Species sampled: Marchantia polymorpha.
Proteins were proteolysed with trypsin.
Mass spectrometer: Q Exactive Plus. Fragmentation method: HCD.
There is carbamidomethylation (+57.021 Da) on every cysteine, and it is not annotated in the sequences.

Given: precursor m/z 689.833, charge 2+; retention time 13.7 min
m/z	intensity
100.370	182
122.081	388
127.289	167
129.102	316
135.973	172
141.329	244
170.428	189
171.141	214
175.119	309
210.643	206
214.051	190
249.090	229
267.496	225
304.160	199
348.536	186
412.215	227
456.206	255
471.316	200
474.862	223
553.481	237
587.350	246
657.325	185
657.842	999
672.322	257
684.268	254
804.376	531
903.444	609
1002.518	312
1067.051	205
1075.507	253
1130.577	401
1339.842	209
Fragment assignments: y1 at 175.119, y2 at 304.160, y6 at 804.376, y7 at 903.444, y8 at 1002.518, y9 at 1130.577, b2 at 249.090, b9 at 1075.507, y5-H2O at 672.322, b4-CH4SO at 412.215
Best match: TM[Oxidation]QVVNEKEER (0.99)
PTMs: oxidation on M2; Molecular formula: C55H95N17O22S; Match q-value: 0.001; Taxon: Marchantia polymorpha